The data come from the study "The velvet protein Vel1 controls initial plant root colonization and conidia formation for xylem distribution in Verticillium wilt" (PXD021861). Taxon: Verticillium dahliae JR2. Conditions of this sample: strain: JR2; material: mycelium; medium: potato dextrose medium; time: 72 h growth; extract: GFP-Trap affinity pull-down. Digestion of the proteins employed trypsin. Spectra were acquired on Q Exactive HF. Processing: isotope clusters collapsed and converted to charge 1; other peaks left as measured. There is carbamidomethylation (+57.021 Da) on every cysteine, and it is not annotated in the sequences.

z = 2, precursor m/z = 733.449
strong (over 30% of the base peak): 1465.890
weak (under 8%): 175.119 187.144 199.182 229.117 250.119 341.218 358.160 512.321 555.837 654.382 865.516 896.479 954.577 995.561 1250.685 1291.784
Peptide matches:
1. LLERPGVTVIAAAR	toss-up
Precursor neutral mass: 1464.883 Da
Peak identities:
175.12  y1 +R
954.58  y10
555.84  y11++ +R
512.32  b4
1291.78  b13
199.18  a2
1465.89  parent